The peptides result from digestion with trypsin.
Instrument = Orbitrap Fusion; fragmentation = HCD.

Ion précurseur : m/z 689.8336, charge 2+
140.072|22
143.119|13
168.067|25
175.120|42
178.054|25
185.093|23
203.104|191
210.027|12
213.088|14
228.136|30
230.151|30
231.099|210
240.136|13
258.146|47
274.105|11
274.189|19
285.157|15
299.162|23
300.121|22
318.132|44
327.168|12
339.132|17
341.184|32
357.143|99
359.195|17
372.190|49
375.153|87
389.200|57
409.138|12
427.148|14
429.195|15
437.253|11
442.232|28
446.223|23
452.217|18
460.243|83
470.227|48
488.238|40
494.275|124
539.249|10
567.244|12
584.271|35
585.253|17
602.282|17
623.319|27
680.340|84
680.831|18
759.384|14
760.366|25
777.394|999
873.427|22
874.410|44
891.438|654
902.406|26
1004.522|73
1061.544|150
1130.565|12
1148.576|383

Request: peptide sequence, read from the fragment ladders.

Taking the precursor at m/z 689.8336 with its charge of 2+, we get a neutral mass of 1377.653 Da.

y ions read from the C-terminal end; the starting point is water plus a proton (19.018):
y1 175.120: +156.102 = R
y2 274.189: +99.069 = V
y3 437.253: +163.064 = Y
y4 494.275: +57.022 = G
y5 623.319: +129.044 = E
y6 680.340: +57.021 = G
y7 777.394: +97.054 = P
y8 891.438: +114.044 = N
y9 1004.522: +113.084 = L/I
y10 1061.544: +57.022 = G
y11 1148.576: +87.032 = S
Step from the final y ion to the whole peptide (MH+): 230.08 = a gap that could be E + T

The b ladder begins at 1.007 (a proton) and is read from the N-terminus:
b2 231.099: +230.092 = a gap that could be E + T, or M + V
b3 318.132: +87.033 = S
b4 375.153: +57.021 = G
b5 488.238: +113.085 = L/I
b6 602.282: +114.044 = N

The steps fix <230.092>SGLNPGEGYVR, where a mass stands for residues that they leave open. I and L are not distinguished.

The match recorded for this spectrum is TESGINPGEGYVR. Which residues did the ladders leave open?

TE accounts for the 230.092 gap (calc. 230.090).
Whole peptide: calculated 1377.652 Da, measured 1377.653.

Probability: 99%
Labelled peaks:
175.120 y_1
203.104 a_2
213.088 b_2-H2O
228.136 int IN
231.099 b_2
240.136 int SGI-H2O
258.146 int SGI
274.105 int ESG
274.189 y_2
285.157 int GIN
300.121 b_3-H2O
318.132 b_3
357.143 b_4-H2O
372.190 int SGIN
375.153 b_4
389.200 y_7^2
437.253 y_3
446.223 y_8^2
460.243 a_5
470.227 b_5-H2O
488.238 b_5
494.275 y_4
584.271 b_6-H2O
585.253 b_6-NH3
602.282 b_6
623.319 y_5
680.340 y_6
680.831 precursor-H2O^2
759.384 y_7-H2O
760.366 y_7-NH3
777.394 y_7
873.427 y_8-H2O
874.410 y_8-NH3
891.438 y_8
1004.522 y_9
1061.544 y_10
1130.565 y_11-H2O
1148.576 y_11